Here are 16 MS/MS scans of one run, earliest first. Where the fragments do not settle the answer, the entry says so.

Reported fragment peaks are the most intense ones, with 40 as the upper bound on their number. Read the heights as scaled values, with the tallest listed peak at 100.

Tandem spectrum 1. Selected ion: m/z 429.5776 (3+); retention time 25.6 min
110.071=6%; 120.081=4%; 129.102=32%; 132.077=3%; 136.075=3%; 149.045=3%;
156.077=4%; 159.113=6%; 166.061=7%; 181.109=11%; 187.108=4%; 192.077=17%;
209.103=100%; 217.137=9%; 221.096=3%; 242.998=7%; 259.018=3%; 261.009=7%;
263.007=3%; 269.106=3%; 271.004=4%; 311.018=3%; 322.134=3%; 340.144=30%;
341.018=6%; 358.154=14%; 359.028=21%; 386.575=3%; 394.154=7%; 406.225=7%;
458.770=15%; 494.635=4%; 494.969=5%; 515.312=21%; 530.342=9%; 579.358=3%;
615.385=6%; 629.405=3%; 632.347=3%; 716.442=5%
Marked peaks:
m/z 530.342: y5
m/z 629.405: y6 +V
m/z 716.442: y7 +S
m/z 129.102: y1-H2O
m/z 187.108: y2-NH3
Candidate sequences: {"NQGGLTSVAVRGK": "good"}
Elemental formula: C53H95N19O18; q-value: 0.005; Protein's organism: Homo sapiens

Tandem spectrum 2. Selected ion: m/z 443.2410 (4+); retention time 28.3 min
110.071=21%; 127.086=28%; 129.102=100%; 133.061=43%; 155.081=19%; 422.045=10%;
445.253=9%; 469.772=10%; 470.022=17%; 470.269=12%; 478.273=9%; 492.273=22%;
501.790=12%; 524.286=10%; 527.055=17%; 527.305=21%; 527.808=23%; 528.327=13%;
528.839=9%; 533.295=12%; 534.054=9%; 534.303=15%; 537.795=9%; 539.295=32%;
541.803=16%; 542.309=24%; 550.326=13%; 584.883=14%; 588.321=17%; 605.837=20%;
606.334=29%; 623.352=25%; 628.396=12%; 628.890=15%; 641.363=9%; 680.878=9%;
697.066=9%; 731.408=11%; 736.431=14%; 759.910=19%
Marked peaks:
m/z 537.795: y10(2+)
m/z 588.321: y11(2+) +T
m/z 680.878: y13(2+) +GK
m/z 731.408: y14(2+) +T
m/z 759.910: y15(2+) +G
m/z 539.295: y16(3+) +P
m/z 155.081: b2 +GP
m/z 542.309: y5-H2O
m/z 127.086: a2
Candidate sequences: {"GPPGTGKTLCARAVANRT": "good"}
Elemental formula: C73H128N26O23S; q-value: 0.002; Protein's organism: Homo sapiens

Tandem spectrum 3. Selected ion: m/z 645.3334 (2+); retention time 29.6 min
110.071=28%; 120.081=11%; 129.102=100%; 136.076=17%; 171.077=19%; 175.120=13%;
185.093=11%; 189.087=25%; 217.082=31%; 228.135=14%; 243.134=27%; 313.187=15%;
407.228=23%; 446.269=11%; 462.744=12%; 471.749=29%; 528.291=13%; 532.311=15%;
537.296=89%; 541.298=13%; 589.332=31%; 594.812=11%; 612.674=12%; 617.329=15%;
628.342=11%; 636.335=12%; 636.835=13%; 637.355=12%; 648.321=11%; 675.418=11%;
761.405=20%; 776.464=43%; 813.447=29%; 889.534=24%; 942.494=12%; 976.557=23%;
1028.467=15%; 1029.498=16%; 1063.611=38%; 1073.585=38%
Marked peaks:
m/z 648.321: y6
m/z 761.405: y7 +L
m/z 1073.585: y10 +PSK
m/z 537.296: y10(2+)
m/z 594.812: y11(2+) +D
m/z 217.082: b2 +TD
m/z 243.134: y2-H2O
m/z 528.291: y10-H2O(2+)
m/z 189.087: a2
m/z 313.187: int PSK
m/z 541.298: int PSKLD
Candidate sequences: {"TDPSKLDSGKEL": "good"}
Elemental formula: C54H92N14O22; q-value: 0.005

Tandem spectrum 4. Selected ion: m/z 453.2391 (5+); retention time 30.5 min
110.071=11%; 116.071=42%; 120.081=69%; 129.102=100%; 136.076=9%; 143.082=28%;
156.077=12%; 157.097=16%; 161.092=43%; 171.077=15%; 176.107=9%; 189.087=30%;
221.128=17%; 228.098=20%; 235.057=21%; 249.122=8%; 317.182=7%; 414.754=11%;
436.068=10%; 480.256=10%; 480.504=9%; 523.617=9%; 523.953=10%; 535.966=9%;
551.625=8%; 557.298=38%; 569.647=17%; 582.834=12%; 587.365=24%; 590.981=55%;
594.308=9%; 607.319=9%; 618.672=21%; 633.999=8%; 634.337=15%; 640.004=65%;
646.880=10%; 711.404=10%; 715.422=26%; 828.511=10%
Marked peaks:
m/z 587.365: y6
m/z 715.422: y7 +Q
m/z 828.511: y8 +L
m/z 414.754: y8(2+)
m/z 582.834: y12(2+)
m/z 646.880: y13(2+) +K
m/z 711.404: y14(2+) +E
m/z 523.617: y15(3+) +M[Oxidation]
m/z 557.298: y16(3+) +T
m/z 590.981: y17(3+) +T
m/z 640.004: y18(3+) +F
m/z 189.087: b2 +ST
m/z 171.077: b2-H2O
m/z 228.098: b3-H2O
m/z 161.092: a2
m/z 129.102: int GV-CO
m/z 157.097: int GV
m/z 221.128: int FT-CO
m/z 249.122: int FT
m/z 110.071: imm. H
m/z 120.081: imm. F
m/z 523.953: y15(3+)+i
Candidate sequences: {"STGVFTTM[Oxidation]EKAGAHLQGGAKRV": "firm"}
Elemental formula: C96H160N30O31S; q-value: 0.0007; Protein's organism: Homo sapiens

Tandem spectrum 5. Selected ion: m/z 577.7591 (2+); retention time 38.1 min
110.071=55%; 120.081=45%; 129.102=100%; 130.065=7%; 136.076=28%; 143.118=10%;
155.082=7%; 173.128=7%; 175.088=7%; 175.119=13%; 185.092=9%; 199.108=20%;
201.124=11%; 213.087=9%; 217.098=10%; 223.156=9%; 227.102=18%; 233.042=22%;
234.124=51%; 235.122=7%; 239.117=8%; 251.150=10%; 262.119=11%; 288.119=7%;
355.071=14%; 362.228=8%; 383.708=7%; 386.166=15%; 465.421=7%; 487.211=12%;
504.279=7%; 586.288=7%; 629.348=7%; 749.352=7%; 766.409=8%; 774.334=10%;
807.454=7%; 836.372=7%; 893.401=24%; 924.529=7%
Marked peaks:
m/z 386.166: y3 +HET
m/z 487.211: y4 +T
m/z 586.288: y5 +V
m/z 749.352: y6 +Y
m/z 836.372: y7 +S
m/z 893.401: y8 +G
m/z 262.119: b2 +NF
m/z 234.124: a2
m/z 173.128: int VT-CO
m/z 201.124: int VT
m/z 110.071: imm. H
m/z 120.081: imm. F
m/z 136.076: imm. Y
Candidate sequences: {"NFGSYVTHET": "firm"}
Elemental formula: C51H71N13O18; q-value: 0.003

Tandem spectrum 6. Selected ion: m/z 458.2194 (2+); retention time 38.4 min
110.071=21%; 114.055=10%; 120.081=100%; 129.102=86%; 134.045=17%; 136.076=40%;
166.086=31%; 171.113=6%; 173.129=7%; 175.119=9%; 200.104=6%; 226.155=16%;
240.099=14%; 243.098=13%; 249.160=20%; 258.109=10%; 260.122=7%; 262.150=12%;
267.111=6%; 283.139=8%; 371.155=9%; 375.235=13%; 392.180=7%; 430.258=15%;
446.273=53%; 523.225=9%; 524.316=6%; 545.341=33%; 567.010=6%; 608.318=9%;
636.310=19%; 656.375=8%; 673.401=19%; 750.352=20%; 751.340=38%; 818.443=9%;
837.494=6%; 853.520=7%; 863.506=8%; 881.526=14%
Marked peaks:
m/z 166.086: y1 +F
m/z 200.104: b2 +AQ
m/z 523.225: b5 +EHG
m/z 636.310: b6 +L
m/z 750.352: b7 +N
m/z 608.318: a6
m/z 110.071: imm. H
m/z 120.081: imm. F
Candidate sequences: {"AQEHGLNF": "fair"}

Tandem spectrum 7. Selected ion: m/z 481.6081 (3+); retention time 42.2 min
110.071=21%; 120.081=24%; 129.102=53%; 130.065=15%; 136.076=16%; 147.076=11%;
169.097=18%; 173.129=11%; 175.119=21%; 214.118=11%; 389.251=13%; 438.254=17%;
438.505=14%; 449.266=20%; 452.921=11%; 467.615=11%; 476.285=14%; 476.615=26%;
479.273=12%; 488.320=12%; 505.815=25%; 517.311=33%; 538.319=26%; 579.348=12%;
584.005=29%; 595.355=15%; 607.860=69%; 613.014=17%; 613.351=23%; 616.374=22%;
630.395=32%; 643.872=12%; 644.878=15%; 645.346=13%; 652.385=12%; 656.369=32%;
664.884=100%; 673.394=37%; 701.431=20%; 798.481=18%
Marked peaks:
m/z 389.251: y3 +IRT
m/z 517.311: y4 +Q
m/z 630.395: y5 +L
m/z 701.431: y6 +A
m/z 798.481: y7 +P
Candidate sequences: {"KDKWSPALQIRT": "good"}
Elemental formula: C65H107N19O18; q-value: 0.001

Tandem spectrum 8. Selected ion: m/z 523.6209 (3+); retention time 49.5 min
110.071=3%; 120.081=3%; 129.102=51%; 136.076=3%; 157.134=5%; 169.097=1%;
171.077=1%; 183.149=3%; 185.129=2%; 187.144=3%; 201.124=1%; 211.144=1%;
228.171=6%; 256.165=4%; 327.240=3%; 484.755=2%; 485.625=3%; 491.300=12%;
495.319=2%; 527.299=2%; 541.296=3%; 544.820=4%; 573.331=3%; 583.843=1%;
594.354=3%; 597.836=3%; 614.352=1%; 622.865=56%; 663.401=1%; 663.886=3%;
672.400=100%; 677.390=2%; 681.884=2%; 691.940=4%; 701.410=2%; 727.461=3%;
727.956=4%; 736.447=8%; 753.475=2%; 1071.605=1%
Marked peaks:
m/z 484.755: b9(2+)
m/z 541.296: b10(2+) +I
m/z 597.836: b11(2+) +I
m/z 681.884: b13(2+) +PA
Candidate sequences: {"RDGRGALQNIIPAST": "tentative"}

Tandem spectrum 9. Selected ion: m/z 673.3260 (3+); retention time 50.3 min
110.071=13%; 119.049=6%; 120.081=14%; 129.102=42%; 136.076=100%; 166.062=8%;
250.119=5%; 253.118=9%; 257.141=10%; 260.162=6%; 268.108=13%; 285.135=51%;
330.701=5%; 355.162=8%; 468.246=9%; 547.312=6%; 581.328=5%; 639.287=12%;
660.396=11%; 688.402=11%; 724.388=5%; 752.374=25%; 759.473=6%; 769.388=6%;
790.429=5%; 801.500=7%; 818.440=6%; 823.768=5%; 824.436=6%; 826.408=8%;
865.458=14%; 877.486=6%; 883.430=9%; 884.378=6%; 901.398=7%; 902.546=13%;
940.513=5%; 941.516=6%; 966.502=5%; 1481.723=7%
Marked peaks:
m/z 253.118: y2 +YA
m/z 285.135: b2 +FH
m/z 639.287: b5 +PEQ
m/z 752.374: b6 +L
m/z 865.458: b7 +I
m/z 966.502: b8 +T
m/z 769.388: b14(2+)
m/z 826.408: b15(2+) +N
m/z 883.430: b16(2+) +N
m/z 257.141: a2
m/z 355.162: int PEQ
m/z 468.246: int PEQL
m/z 581.328: int PEQLI
m/z 110.071: imm. H
m/z 120.081: imm. F
m/z 136.076: imm. Y
Candidate sequences: {"FHPEQLITGKEDAANNYA": "good"}
Elemental formula: C89H132N24O30; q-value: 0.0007

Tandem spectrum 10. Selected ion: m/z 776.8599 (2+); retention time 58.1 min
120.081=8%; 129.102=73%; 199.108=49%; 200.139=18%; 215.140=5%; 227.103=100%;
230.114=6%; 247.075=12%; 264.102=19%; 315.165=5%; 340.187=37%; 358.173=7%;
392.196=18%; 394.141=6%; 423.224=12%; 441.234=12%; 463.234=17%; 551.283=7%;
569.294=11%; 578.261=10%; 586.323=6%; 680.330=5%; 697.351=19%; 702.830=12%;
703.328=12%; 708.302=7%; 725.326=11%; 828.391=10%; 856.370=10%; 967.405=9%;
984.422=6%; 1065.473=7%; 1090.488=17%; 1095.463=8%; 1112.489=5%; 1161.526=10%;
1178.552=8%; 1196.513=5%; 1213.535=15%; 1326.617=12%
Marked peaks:
m/z 264.102: y2 +NM
m/z 392.196: y3 +K
m/z 463.234: y4 +A
m/z 578.261: y5 +D
m/z 725.326: y6 +F
m/z 856.370: y7 +M
m/z 984.422: y8 +Q
m/z 1112.489: y9 +Q
m/z 1213.535: y10 +T
m/z 1326.617: y11 +L
m/z 227.103: b2 +PE
m/z 340.187: b3 +L
m/z 441.234: b4 +T
m/z 569.294: b5 +Q
m/z 697.351: b6 +Q
m/z 828.391: b7 +M
m/z 1090.488: b9 +FD
m/z 1161.526: b10 +A
m/z 247.075: y2-NH3
m/z 708.302: y6-NH3
m/z 967.405: y8-NH3
m/z 1095.463: y9-NH3
m/z 1196.513: y10-NH3
m/z 423.224: b4-H2O
m/z 551.283: b5-H2O
m/z 680.330: b6-NH3
m/z 199.108: a2
m/z 200.139: int AK
m/z 215.140: int LT
m/z 230.114: int TQ
m/z 315.165: int DAK
m/z 358.173: int TQQ
m/z 394.141: int MFD
m/z 120.081: imm. F
Candidate sequences: {"PELTQQMFDAKNM": "firm"}
Elemental formula: C66H105N17O22S2; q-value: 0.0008

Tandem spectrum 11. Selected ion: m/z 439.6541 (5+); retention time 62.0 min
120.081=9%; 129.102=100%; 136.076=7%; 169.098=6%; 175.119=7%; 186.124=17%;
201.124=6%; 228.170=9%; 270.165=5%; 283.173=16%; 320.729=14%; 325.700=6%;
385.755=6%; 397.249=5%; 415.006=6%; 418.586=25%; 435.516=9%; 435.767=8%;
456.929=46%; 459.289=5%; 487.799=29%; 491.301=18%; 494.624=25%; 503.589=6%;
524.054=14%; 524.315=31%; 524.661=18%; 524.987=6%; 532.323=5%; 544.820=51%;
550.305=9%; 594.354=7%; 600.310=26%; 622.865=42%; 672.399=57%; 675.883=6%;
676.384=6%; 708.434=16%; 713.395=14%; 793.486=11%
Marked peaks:
m/z 175.119: y1 +R
m/z 418.586: y11(3+)
m/z 456.929: y12(3+) +D
m/z 532.323: y14(3+) +IL
m/z 600.310: b5
m/z 713.395: b6 +I
m/z 494.624: b13(3+)
m/z 675.883: y12-H2O(2+)
m/z 676.384: y12-H2O(2+)+i
Candidate sequences: {"TNRIDILDSALLRPGRIDR": "fair"}

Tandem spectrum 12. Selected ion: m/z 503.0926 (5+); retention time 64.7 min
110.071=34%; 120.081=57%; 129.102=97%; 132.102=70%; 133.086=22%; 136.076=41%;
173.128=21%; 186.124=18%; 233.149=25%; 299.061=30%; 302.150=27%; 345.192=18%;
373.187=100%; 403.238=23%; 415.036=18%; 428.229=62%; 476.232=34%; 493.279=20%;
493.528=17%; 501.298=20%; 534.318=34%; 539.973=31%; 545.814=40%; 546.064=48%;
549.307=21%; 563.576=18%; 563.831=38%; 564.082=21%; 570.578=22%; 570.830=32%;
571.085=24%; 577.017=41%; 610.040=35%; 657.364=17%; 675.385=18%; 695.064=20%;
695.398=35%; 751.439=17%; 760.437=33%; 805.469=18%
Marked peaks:
m/z 132.102: y1 +L
m/z 233.149: y2 +T
m/z 805.469: b7
m/z 403.238: b7(2+)
m/z 549.307: b14(3+)
m/z 657.364: b17(3+) +APR
m/z 695.064: b18(3+) +I
m/z 760.437: b20(3+) +PV
m/z 110.071: imm. H
m/z 136.076: imm. Y
m/z 695.398: b18(3+)+i
Candidate sequences: {"STIRLPHVKYICPHAPRIPVTL": "good"}
Elemental formula: C116H191N33O27S; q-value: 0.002; Protein's organism: Homo sapiens

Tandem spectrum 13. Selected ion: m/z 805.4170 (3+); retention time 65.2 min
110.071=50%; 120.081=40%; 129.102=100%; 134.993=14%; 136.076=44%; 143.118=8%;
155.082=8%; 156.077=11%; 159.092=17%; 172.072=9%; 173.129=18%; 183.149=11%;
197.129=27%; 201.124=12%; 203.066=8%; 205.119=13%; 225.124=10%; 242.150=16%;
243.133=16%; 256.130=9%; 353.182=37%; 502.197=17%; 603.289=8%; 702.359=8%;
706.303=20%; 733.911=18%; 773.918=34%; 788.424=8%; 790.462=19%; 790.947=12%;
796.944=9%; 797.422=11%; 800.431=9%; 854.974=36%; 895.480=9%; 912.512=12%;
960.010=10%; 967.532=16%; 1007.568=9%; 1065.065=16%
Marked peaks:
m/z 205.119: y2 +SV
m/z 706.303: y7
m/z 603.289: b5
m/z 702.359: b6 +V
m/z 733.911: b13(2+)
m/z 854.974: b15(2+) +LE
m/z 256.130: int PGT
m/z 502.197: int PGTMD
m/z 110.071: imm. H
m/z 136.076: imm. Y
Candidate sequences: {"SSHKYVPRAILVDLEPGTMDSV": "good"}
Elemental formula: C106H172N28O34S; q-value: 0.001; Protein's organism: Homo sapiens

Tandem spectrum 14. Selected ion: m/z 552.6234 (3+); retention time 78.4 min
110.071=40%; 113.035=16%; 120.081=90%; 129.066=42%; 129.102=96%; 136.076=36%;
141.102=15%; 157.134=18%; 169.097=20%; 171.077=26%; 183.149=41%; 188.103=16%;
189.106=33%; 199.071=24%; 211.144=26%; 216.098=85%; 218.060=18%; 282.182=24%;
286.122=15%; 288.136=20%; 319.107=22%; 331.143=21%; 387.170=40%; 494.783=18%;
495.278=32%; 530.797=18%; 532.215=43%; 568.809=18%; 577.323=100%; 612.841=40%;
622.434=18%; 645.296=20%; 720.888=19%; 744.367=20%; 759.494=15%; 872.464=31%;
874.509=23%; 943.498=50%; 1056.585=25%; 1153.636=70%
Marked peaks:
m/z 532.215: y4
m/z 645.296: y5 +I
m/z 744.367: y6 +V
m/z 872.464: y7 +K
m/z 943.498: y8 +A
m/z 1056.585: y9 +L
m/z 1153.636: y10 +P
m/z 577.323: y10(2+)
m/z 612.841: y11(2+) +A
m/z 720.888: y13(2+) +CL
m/z 216.098: b2 +TN
m/z 319.107: b3 +C
m/z 568.809: y10-NH3(2+)
m/z 199.071: b2-NH3
m/z 188.103: a2
m/z 141.102: int AP-CO
m/z 169.097: int AP
m/z 183.149: int PL-CO
m/z 211.144: int PL
m/z 218.060: int NC
m/z 282.182: int LAP
m/z 288.136: int CLA
m/z 331.143: int NCL
m/z 110.071: imm. H
m/z 120.081: imm. F
Candidate sequences: {"TNCLAPLAKVIHDNF": "firm"}
Elemental formula: C74H118N20O21S; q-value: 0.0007; Protein's organism: Homo sapiens

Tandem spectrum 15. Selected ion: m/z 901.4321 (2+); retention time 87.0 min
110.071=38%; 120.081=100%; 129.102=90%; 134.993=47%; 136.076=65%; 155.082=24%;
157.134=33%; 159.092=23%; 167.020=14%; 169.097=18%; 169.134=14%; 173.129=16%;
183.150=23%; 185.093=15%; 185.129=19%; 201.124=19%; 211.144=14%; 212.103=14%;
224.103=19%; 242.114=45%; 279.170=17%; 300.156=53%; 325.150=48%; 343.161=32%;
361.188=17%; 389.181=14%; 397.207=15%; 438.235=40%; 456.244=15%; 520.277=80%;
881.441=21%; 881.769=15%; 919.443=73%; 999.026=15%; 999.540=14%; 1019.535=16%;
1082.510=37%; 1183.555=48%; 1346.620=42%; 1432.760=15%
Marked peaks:
m/z 919.443: y7
m/z 1082.510: y8 +Y
m/z 1183.555: y9 +T
m/z 1346.620: y10 +Y
m/z 185.093: b2 +[Acetyl]-AA
m/z 242.114: b3 +G
m/z 343.161: b4 +T
m/z 456.244: b5 +L
m/z 224.103: b3-H2O
m/z 325.150: b4-H2O
m/z 438.235: b5-H2O
m/z 120.081: imm. F
m/z 136.076: imm. Y
m/z 159.092: imm. W
Candidate sequences: {"[Acetyl]-AAGTLYTYPENWRAF": "firm"}
Elemental formula: C85H116N20O24; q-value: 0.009; Protein's organism: Homo sapiens

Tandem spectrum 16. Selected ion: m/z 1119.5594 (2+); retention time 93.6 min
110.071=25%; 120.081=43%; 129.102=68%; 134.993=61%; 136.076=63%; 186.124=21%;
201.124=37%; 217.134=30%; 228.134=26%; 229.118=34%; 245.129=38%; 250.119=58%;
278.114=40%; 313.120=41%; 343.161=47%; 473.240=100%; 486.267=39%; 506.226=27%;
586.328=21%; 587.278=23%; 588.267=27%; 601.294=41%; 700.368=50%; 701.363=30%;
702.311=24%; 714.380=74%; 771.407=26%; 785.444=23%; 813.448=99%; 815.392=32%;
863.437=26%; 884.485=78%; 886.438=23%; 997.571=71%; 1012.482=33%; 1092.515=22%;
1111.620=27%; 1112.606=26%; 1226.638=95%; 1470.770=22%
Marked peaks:
m/z 313.120: y2 +YM
m/z 1012.482: y8
m/z 486.267: b5
m/z 601.294: b6 +D
m/z 714.380: b7 +I
m/z 813.448: b8 +V
m/z 884.485: b9 +A
m/z 997.571: b10 +I
m/z 1111.620: b11 +N
m/z 1226.638: b12 +D
m/z 1470.770: b14 +PF
m/z 186.124: int GK
m/z 201.124: int DI-CO
m/z 217.134: int PF-CO
m/z 228.134: int IN
m/z 229.118: int DI
m/z 245.129: int PF
m/z 250.119: int NY-CO
m/z 278.114: int NY
m/z 343.161: int IND
m/z 473.240: int DPFI
m/z 506.226: int DLNY
m/z 586.328: int PFIDL
m/z 700.368: int PFIDLN
m/z 120.081: imm. F
m/z 136.076: imm. Y
Candidate sequences: {"NSGKVDIVAINDPFIDLNYM": "firm"}
Elemental formula: C100H156N24O32S; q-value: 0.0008; Protein's organism: Homo sapiens

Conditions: The study covers Escherichia coli and Homo sapiens. Experimental condition: strain: A549; material: cells. Enzyme field: none; sample not digested. The measurements used Orbitrap Exploris 480 as the mass spectrometer and HCD for fragmentation.